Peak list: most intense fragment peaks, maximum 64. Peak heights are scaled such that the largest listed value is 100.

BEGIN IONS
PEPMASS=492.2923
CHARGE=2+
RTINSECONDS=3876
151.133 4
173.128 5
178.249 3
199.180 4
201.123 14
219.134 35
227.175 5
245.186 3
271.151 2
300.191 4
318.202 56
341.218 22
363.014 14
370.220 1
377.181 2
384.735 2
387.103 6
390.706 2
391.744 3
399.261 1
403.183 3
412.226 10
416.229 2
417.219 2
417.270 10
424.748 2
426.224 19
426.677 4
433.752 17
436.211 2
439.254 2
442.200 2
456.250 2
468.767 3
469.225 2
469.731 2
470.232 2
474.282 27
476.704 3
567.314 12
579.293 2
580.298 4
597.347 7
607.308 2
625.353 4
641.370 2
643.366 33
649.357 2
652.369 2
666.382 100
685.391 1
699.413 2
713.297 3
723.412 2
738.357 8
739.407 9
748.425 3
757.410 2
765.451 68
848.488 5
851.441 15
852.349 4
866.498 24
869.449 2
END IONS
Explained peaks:
b(6) 666.38
b(7) 765.45
y(3) 318.20
y(2) 219.13
y(6) 643.37
b(8) 866.50
b(3) 341.22
y(2)-H2O 201.12
b(5) 567.31
y(4) 417.27
b(8)-H2O 848.49
b(2) 227.18
y(3)-H2O 300.19
a(2) 199.18
y(6)-H2O 625.35
b(7)-NH3 748.43
y(7) 757.41
b(6)-NH3 649.36
y(4)-H2O 399.26
Assignment: ILNPEVVTV (prob. 99%)
Mods: none
Theoretical neutral mass: 982.5699 Da
Error: +0.2 ppm
Matched intensity: 65%
Bond coverage: 6 of 8
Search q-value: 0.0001
Protein match: Protein TASOR (TASOR, Q9UK61)
Location: 1335-1343
Protein's organism: Homo sapiens
Observed mass: 982.570 Da
Residues the ladder does not order: P4-E5

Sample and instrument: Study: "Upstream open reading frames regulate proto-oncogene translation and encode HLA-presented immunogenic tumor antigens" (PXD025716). Derived from Homo sapiens. Which protease was used? None; the peptides were measured undigested. Tandem mass spectra were obtained by CID.